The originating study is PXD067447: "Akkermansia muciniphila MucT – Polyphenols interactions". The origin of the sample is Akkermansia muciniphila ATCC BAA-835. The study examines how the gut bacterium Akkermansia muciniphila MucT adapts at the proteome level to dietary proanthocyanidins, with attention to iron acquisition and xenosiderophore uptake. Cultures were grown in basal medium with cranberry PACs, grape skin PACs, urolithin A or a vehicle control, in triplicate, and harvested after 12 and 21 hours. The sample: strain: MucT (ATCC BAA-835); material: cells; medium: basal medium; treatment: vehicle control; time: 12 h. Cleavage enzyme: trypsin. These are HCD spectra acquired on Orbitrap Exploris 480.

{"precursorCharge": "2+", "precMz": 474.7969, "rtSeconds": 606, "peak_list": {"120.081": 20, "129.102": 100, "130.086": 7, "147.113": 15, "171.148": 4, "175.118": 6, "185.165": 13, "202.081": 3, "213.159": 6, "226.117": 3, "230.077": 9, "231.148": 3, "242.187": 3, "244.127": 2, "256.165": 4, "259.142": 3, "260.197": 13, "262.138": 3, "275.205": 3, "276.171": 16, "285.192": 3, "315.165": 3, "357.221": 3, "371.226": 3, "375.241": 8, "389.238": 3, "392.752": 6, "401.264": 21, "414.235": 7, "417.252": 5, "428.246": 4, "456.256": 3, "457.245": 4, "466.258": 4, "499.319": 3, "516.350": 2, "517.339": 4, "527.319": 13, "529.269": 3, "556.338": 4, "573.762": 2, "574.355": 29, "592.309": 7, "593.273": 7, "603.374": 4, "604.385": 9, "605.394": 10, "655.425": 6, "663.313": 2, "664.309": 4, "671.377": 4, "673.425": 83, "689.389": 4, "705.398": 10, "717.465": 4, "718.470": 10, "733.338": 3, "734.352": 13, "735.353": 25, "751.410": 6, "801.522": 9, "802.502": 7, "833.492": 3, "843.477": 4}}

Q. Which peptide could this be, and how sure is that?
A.
- FKVGKELK (prob. 0.99)

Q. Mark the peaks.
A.
| m/z | ion |
|---|---|
| 147.113 | y1 |
| 260.197 | y2 |
| 389.238 | y3 |
| 517.339 | y4 |
| 574.355 | y5 |
| 673.425 | y6 |
| 801.522 | y7 |
| 401.264 | y7++ |
| 276.171 | b2 |
| 375.241 | b3 |
| 689.389 | b6 |
| 129.102 | y1-H2O |
| 130.086 | y1-NH3 |
| 242.187 | y2-H2O |
| 371.226 | y3-H2O |
| 499.319 | y4-H2O |
| 556.338 | y5-H2O |
| 392.752 | y7-NH3++ |
| 259.142 | b2-NH3 |
| 285.192 | int(KVG) |
| 315.165 | int(GKE) |
| 414.235 | int(VGKE) |
| 120.081 | imm F |
Likely interfering peptide: DKLVQSMK [z=2] - b2 244.127, y5 592.309, b6 671.377, y6 705.398, y7 833.492